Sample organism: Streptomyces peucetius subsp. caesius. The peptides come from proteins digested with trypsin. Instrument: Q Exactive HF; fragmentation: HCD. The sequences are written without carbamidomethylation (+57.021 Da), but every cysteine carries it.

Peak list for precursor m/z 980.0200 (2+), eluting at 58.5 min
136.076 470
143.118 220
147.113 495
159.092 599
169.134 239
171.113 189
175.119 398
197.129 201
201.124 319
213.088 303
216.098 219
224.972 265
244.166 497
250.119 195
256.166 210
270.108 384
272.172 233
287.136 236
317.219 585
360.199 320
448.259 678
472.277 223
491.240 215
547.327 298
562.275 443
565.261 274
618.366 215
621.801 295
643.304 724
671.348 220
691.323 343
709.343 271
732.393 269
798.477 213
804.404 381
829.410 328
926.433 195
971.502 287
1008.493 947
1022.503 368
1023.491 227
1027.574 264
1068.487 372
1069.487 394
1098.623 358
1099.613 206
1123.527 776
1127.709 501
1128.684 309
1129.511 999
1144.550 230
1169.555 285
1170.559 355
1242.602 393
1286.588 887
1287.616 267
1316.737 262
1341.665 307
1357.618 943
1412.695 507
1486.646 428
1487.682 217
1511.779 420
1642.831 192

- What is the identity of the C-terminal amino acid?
  Lysine (K)

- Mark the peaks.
  y1 +K 147.113, y3 +GL 317.219, y4 +M 448.259, y5 +V 547.327, y6 +A 618.366, y14 1316.737, b5 643.304, b7 +SV 829.410, b11 1129.511, b11++ 565.261, b12 +I 1242.602, b12++ 621.801, b13 +V 1341.665, b13++ 671.348, b14 +A 1412.695, b15 +V 1511.779, b16 +M 1642.831, p-NH3++ 971.502

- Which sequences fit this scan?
  REEIDSVGAGDIVAVMGLK
Match confidence: 99%